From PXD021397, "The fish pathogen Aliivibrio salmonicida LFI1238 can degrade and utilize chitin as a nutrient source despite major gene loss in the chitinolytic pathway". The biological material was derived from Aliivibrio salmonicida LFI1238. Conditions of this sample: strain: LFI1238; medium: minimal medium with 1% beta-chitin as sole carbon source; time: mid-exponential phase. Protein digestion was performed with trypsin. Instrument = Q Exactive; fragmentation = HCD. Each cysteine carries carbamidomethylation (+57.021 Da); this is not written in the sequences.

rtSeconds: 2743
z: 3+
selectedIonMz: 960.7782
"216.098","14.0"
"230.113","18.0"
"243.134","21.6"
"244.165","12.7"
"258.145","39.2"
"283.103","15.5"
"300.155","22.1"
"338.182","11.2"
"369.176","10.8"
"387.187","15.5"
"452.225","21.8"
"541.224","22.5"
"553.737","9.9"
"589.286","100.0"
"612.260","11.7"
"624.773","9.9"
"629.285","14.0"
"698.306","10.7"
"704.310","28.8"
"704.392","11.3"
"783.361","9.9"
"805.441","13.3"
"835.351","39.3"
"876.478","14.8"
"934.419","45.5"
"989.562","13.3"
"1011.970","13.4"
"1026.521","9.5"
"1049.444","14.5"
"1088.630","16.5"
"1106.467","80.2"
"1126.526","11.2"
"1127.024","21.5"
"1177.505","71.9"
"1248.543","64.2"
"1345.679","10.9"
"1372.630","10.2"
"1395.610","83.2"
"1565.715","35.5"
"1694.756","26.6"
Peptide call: SGLEGNATQTNIEGIFAAGDVMDHNYR
Confidence: confident, 99%
PTMs: none; Calculated mass: 2879.3144 Da; Error: -0.6 ppm; Intensity explained: 89%; Bonds covered: 18 of 26; Organism: Aliivibrio salmonicida; Residues whose order the peaks leave open: S1-L3, G5-A7, T8-Q9, T10-I12, Y26-R27
Annotation: TN internal 216.098 | TQ internal 230.113 | LE internal 243.134 | b3 258.145 | GLE internal 300.155 | y2 338.182 | b4-H2O 369.176 | b4 387.187 | y3 452.225 | b6-NH3 541.224 | y9++ 553.737 | y4 589.286 | b7-NH3 612.260 | y11++ 624.773 | b7 629.285 | y12++ 698.306 | y5 704.310 | y14++ 783.361 | y6 835.351 | y7 934.419 | y18++ 1011.970 | y8 1049.444 | y9 1106.467 | y20++ 1126.526 | y20++ iso1 1127.024 | y10 1177.505 | y11 1248.543 | b14 1372.630 | y12 1395.610 | y14 1565.715 | y15 1694.756